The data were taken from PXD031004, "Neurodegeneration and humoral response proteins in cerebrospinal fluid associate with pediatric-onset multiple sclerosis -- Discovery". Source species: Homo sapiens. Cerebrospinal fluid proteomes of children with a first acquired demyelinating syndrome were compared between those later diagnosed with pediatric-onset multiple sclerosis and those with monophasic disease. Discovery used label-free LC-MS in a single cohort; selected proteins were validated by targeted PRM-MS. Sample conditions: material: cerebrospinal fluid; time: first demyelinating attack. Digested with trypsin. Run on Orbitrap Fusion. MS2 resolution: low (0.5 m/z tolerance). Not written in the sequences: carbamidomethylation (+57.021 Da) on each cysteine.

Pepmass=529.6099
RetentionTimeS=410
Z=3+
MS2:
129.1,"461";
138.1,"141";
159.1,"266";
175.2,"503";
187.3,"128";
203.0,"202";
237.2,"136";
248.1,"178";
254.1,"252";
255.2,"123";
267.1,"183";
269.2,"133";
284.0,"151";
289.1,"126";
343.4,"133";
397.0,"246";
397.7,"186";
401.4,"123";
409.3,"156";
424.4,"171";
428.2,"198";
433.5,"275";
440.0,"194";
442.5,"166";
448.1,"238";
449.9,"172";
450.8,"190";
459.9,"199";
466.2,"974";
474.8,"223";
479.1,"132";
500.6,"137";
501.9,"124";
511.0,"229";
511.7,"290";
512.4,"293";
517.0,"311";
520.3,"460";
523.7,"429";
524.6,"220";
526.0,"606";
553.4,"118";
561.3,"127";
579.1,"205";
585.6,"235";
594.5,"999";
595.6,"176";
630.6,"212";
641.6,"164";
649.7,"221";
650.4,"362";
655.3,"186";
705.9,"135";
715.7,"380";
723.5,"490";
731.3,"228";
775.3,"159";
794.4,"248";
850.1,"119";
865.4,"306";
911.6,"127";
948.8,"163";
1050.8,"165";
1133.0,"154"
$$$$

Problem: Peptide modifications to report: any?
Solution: No, nothing to report.

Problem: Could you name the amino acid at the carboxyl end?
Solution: R (arginine).

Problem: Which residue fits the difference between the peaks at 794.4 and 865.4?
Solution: The residue matching the gap of 71.0 is alanine (A), residue mass 71.0.

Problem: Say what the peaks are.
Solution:
y1: 175.2
y3: 409.3
y4: 466.2
y6: 723.5
y7: 794.4
y8: 865.4
y10²⁺: 526.0
b2: 159.1
b5²⁺: 269.2
b11²⁺: 561.3
y10-H2O²⁺: 517.0
b3-H2O: 254.1
b5-NH3: 520.3
y5 or y11²⁺: 594.5
prec-H2O³⁺: 523.7

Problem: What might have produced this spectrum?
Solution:
* ASLQHGQAAEKGPHR - 0.99

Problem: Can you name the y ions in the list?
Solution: y1, y3, y4, y6, y7, y8 and y10.

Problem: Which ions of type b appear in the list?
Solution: b2, b5 and b11.

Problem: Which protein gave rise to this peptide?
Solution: Golgi-associated kinase 1B (GASK1B, Q6UWH4), residues 58 to 72.

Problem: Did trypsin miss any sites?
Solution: 1 missed, following K11.